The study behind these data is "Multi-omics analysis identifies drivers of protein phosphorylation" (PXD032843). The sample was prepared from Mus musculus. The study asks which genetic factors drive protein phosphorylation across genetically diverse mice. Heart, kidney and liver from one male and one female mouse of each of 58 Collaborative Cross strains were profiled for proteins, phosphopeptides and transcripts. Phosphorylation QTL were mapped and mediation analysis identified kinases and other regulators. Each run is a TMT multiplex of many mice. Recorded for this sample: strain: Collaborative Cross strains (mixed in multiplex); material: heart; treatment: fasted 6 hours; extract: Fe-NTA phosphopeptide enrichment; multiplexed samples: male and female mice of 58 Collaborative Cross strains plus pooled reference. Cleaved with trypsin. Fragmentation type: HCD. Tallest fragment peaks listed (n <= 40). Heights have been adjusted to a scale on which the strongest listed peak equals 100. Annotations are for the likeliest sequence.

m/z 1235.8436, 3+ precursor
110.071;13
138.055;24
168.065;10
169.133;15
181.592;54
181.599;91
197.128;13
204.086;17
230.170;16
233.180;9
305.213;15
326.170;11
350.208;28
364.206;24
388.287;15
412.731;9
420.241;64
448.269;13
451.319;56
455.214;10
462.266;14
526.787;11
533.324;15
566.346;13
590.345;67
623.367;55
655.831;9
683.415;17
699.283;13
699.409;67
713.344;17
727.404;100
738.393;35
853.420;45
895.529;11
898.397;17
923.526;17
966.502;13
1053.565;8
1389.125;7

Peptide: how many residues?
Length: 27 residues.

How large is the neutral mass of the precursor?
3704.509 Da [(m/z − 1.00728) × 3].

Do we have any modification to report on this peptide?
Yep: a TMTpro tag on the N-terminus, phosphorylation on S12 and a TMTpro tag on K27.

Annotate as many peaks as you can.
451.32 -> y1, 566.35 -> y2, 623.37 -> y3, 738.39 -> y4, 853.42 -> y5, 966.50 -> y6, 420.24 -> b1, 533.32 -> b2, 590.35 -> b3, 727.40 -> b4, 364.21 -> b4++, 412.73 -> b5++, 923.53 -> b6, 462.27 -> b6++, 526.79 -> b7++, 655.83 -> b9++, 713.34 -> b10++, 898.40 -> b14-H3PO4++, 699.41 -> a4, 895.53 -> a6, 169.13 -> internal PV-CO, 197.13 -> internal PV, 326.17 -> internal PVE, 455.21 -> internal PVEE, 699.28 -> internal PVEEED, 110.07 -> immonium H, 305.21 -> cleaved tag

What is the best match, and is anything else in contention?
1. [TMTpro]-DLGHPVEEEDES[Phospho]GDQEDDDDEIDDGDK[TMTpro] (99%)